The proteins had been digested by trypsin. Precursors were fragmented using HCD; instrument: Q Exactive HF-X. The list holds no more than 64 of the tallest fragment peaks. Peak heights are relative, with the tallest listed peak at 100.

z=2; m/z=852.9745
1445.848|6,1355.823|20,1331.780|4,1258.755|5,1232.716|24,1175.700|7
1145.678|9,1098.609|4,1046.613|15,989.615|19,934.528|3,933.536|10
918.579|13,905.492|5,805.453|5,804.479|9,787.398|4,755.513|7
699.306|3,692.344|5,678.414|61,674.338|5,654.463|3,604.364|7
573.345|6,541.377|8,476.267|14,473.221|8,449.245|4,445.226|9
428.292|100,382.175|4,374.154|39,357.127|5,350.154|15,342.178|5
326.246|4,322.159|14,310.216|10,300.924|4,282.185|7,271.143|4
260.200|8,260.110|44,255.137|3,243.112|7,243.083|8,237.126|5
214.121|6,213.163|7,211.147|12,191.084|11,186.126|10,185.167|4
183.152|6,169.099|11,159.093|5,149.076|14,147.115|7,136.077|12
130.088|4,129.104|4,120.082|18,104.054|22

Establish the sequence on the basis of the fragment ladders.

The 2+ precursor ion, m/z 852.9745, has neutral mass 1703.934 Da.

Start at 19.018 (water plus a proton) and follow the y series from the C-terminus:
y1 147.115: +128.097 = K
y2 260.200: +113.085 = L/I
y4 428.292: +168.092 = a gap that may be A + P (this step gives no order)
y5 541.377: +113.085 = L/I
y6 654.463: +113.086 = L/I
y7 755.513: +101.050 = T
y8 918.579: +163.066 = Y
y9 989.615: +71.036 = A
y10 1175.700: +186.085 = W
y11 1232.716: +57.016 = G
y12 1331.780: +99.064 = V
Going from the last y ion to the whole peptide (MH+): 373.16 = a gap, not read here

The b ions, taken from the N-terminus, build up from a proton (1.007):
b2 260.110: +259.103 = a gap that may be C + R, or M + Q (this step gives no order)
b3 374.154: +114.044 = N
b4 473.221: +99.067 = V

The steps fix <259.103>NVGWAYTLL<168.092>LK, where a mass stands for residues that they leave open. L is written for L/I.

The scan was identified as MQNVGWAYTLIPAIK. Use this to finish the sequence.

259.103 = MQ (calculated 259.099)
168.092 = PA (calculated 168.090)
The whole peptide comes to 1703.907 Da, against 1703.934 measured.

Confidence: 0.99
Fragment matches: y4 (428.292); b2 (260.110); b3 (374.154); y11 (1232.716); imm(M) (104.054); y9 (989.615); y8 (918.579); internal-IP (211.147); imm(Y) (136.077); internal-PA (169.099); internal-NV-CO (186.126); a4 (445.226); y2 (260.200); b2-NH3 (243.083); y5 (541.377); b4 (473.221); internal-IPA (282.185); y10 (1175.700); y1 (147.115); y7 (755.513); internal-QN (243.112); internal-IP-CO (183.152); y13 (1445.848); internal-NV (214.121); b3-NH3 (357.127); imm(W) (159.093); y1-H2O (129.104); internal-NVG (271.143); y1-NH3 (130.088); y12 (1331.780); internal-AYTL (449.245); y6 (654.463); b6-NH3 (699.306)